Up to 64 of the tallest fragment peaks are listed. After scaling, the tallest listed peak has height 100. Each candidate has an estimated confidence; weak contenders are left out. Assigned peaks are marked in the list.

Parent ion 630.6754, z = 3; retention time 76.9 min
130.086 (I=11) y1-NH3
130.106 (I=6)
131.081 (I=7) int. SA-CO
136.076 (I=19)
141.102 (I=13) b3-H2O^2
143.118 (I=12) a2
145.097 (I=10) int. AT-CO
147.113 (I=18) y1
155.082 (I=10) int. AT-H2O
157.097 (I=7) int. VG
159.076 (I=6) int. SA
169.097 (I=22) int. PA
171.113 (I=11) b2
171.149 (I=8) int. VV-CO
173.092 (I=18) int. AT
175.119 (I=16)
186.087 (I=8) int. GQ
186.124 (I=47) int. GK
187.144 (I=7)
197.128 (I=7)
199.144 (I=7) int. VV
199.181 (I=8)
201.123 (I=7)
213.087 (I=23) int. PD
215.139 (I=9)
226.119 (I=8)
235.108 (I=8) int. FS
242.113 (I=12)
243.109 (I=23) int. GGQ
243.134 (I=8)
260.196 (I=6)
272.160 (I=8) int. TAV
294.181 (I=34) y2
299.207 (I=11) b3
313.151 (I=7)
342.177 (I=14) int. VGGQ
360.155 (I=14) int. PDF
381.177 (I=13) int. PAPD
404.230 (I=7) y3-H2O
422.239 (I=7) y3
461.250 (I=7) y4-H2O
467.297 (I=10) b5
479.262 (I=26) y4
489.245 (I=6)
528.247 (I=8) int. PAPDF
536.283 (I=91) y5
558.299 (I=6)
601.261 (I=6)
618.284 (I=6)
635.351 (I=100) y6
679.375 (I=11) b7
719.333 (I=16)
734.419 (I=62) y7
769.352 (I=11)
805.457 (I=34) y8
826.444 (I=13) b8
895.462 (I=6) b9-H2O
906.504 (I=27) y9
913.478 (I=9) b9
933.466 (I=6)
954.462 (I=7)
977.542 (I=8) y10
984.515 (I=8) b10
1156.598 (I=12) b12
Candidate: IGKPAPDFSATAVVGGQFK (0.99)
Mods: none; Formula: C87H136N22O25; Theoretical neutral mass: 1889.0047 Da; Precursor mass error: -0.2 ppm; Share of listed intensity explained: 81%; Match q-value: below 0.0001; Source protein: Peroxiredoxin-1 (A0A8C4GTT2); Residues: 8-26

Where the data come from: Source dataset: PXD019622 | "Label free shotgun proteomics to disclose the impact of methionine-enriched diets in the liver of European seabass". Sample from Dicentrarchus labrax. Sample details: material: liver; time: 85 days of feeding. Enzyme used for proteolysis: trypsin. The data come from Q Exactive.